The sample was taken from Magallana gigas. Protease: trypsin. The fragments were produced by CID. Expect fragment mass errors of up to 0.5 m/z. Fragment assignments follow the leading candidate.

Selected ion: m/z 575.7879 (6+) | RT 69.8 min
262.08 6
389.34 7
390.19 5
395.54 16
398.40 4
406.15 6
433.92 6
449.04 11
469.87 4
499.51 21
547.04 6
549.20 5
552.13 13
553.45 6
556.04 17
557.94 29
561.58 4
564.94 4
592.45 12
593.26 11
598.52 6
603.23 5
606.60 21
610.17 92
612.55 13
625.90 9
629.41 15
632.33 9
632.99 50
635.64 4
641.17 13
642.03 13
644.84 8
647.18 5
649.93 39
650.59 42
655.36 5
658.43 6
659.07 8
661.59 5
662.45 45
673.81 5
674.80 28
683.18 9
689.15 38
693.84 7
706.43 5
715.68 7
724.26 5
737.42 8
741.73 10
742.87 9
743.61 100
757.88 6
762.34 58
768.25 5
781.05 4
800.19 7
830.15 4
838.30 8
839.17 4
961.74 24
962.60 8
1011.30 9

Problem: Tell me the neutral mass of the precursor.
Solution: Mass (neutral) 3448.684 Da, computed as (m/z − 1.00728) × 6.

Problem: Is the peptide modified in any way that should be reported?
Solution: No.

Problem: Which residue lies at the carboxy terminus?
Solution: Arginine, symbol R.

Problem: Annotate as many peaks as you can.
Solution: {"406.15": "b4", "449.04": "y7^2", "469.87": "b9^2", "499.51": "y8^2", "556.04": "b11^2", "592.45": "y9^2", "612.55": "b12^2", "649.93": "y10^2", "658.43": "y5", "689.15": "y17^3", "693.84": "b13^2", "768.25": "b7", "838.30": "y21^3", "961.74": "b18^2", "1011.30": "b19^2"}

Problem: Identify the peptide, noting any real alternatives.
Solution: {"SGFNPQHVADGLYGNHLNVMDWTTHELIKR": "99%"}